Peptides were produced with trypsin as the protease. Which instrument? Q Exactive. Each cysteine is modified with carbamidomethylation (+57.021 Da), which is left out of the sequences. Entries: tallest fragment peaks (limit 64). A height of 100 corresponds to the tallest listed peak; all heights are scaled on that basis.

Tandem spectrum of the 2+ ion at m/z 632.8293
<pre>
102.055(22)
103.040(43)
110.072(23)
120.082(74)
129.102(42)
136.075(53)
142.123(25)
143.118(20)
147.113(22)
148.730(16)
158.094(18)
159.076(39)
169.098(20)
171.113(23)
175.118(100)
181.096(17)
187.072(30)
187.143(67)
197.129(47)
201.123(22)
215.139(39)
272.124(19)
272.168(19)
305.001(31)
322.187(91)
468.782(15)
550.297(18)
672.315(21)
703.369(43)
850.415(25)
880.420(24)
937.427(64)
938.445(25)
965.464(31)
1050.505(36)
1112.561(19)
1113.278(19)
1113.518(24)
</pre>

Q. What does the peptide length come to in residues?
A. 11 residues.

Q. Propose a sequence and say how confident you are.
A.
#1 ITLGTNDIDFR | firm

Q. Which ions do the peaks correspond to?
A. y1 175.118 | y2 322.187 | imm. F 120.082 | a2 187.143 | y8 937.427 | b2-H2O 197.129 | internal-GT 159.076 | b2 215.139 | y7 880.420 | internal-LG 171.113 | internal-LG-CO 143.118 | y1-NH3 158.094 | y4 550.297

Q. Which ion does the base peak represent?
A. m/z 175.118, ion y1, the last residue (R), charge 1+.

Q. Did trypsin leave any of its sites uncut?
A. No site was missed.